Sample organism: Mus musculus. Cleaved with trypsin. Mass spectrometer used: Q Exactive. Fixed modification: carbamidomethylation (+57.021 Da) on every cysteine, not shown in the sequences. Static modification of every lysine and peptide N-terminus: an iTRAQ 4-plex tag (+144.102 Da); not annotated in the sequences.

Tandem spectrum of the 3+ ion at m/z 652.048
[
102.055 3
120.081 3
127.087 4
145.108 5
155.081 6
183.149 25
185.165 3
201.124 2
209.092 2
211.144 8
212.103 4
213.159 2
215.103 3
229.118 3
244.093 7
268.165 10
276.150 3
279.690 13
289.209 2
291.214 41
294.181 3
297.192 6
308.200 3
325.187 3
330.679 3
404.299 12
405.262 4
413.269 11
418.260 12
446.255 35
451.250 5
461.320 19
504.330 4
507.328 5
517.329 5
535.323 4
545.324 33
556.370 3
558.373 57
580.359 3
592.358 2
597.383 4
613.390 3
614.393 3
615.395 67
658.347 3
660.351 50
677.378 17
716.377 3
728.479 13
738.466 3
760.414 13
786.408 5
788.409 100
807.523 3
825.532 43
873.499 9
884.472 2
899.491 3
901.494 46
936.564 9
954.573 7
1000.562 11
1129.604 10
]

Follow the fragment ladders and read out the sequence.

The 3+ precursor ion, m/z 652.048, has neutral mass 1953.122 Da.

We read the y series from the C-terminus, starting from water plus a proton (19.018):
y1 291.214: +272.196 = K(+144.10)
y2 404.299: +113.085 = L/I
y3 461.320: +57.021 = G
y4 558.373: +97.053 = P
y5 615.395: +57.022 = G
y6 728.479: +113.084 = L/I
y7 825.532: +97.053 = P
y8 954.573: +129.041 = E
Gap from the last y ion to MH+: 999.56 = a stretch of undetermined residues

Series: b; read from: N-terminus; start: a proton (1.007):
b1 276.150: +275.143 = M with the terminal +144.10
b3 446.255: +170.105 = possibly A + V, or G + L/I (order not shown)
b4 545.324: +99.069 = V
b5 660.351: +115.027 = D
b6 788.409: +128.058 = Q
b7 901.494: +113.085 = L/I
b8 1000.562: +99.068 = V
b9 1129.604: +129.042 = E

What the steps support is M<170.105>VDQLVEPLGPGLK; they leave the rest open. Leu and Ile weigh the same, so both are written L.

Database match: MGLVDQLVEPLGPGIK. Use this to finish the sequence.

The gap of 170.105 is GL, calculated 170.106.
Peptide mass: 1953.121 Da (calculated).

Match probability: 99%
Peak annotations: y1 291.214, y2 404.299, y3 461.320, y4 558.373, y4²⁺ 279.690, y5 615.395, y5²⁺ 308.200, y6 728.479, y7 825.532, y7²⁺ 413.269, y8 954.573, b1 276.150, b3 446.255, b4 545.324, b5 660.351, b6 788.409, b7 901.494, b8 1000.562, b9 1129.604, y8-H2O 936.564, b7-NH3 884.472, a3 418.260, a4 517.329, a6 760.414, a7 873.499, internal GP-CO 127.087, internal GP 155.081, internal PL-CO 183.149, internal LV-CO 185.165, internal VE-CO 201.124, internal PL 211.144, internal GPG 212.103, internal LV 213.159, internal VD 215.103, internal VE 229.118, internal DQ 244.093, internal PLG 268.165, internal LGPG 325.187, internal PLGPGI 535.323, imm E 102.055, whole tag 145.108